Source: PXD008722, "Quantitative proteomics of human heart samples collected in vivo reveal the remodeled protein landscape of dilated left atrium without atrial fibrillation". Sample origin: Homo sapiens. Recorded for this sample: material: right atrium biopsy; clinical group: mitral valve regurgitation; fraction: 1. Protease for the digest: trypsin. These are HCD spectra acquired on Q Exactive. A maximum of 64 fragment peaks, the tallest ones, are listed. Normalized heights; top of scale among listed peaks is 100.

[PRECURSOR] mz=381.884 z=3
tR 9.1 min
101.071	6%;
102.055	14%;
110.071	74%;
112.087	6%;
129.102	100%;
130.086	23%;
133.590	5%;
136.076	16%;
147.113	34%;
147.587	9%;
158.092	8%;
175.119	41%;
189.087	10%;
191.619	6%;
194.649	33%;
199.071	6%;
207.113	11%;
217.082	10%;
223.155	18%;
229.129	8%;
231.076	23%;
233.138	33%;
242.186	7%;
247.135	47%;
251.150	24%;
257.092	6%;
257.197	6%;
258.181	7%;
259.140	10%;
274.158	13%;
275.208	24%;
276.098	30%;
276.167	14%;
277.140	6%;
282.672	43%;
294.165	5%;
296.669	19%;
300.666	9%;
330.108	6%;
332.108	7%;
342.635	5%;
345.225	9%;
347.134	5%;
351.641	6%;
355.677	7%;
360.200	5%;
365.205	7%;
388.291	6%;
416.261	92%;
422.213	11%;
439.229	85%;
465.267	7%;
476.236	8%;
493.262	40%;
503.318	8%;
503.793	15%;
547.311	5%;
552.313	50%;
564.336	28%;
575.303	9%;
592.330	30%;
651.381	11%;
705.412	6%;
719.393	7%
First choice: HRAQVIYTR, 0.99
Molecular formula: C50H82N18O13
Theoretical neutral mass: 1142.6309 Da
Explained intensity: 45%
Bond coverage: 8 of 8
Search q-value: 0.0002
Species: Homo sapiens
Measured neutral mass: 1142.630 Da
Order taken from the database: none
Labelled peaks: 175.12 y(1); 276.17 y(2); 439.23 y(3); 552.31 y(4); 651.38 y(5); 503.79 y(8)++; 294.17 b(2); 147.59 b(2)++; 365.21 b(3); 493.26 b(4); 247.14 b(4)++; 592.33 b(5); 296.67 b(5)++; 705.41 b(6); 158.09 y(1)-NH3; 259.14 y(2)-NH3; 277.14 b(2)-NH3; 476.24 b(4)-NH3; 575.30 b(5)-NH3; 465.27 a(4); 564.34 a(5); 101.07 immonium Q; 110.07 immonium H; 112.09 immonium R-NH3; 136.08 immonium Y